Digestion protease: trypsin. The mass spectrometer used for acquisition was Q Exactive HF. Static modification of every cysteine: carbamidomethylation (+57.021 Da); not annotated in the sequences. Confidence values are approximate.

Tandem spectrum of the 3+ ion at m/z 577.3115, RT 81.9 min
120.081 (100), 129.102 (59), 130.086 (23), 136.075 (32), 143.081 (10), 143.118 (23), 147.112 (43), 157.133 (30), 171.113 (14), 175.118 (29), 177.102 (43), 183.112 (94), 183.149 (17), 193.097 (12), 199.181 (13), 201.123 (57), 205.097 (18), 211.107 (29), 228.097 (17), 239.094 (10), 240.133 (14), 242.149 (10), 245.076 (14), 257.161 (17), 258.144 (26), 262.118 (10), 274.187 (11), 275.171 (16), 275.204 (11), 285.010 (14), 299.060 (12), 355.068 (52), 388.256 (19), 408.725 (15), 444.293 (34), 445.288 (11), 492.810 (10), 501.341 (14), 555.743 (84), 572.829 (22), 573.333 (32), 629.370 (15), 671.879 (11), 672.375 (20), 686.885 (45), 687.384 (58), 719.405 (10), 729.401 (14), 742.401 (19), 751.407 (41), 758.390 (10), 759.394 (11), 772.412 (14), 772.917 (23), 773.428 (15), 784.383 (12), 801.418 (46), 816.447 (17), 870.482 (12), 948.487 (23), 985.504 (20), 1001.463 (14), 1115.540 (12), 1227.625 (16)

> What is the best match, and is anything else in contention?
EVEDLCDRVIIIQK, 0.99

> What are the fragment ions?
129.10 y1-18
130.09 y1-17
147.11 y1
201.12 a2
211.11 b2-18
257.16 y2-18
258.14 y2-17
275.17 y2
388.26 y3
492.81 y8^2
501.34 y4
572.83 y9^2
629.37 y10^2
686.89 y11^2
687.38 y11^2 M+1
742.40 y12-18^2
751.41 y12^2
Likely also present: GFFNNEGIVR, 2+, precursor 576.79. Ions: y1 175.12, b2 205.10, y2 274.19, y4 444.29, y5 573.33, y7 801.42, y8 948.49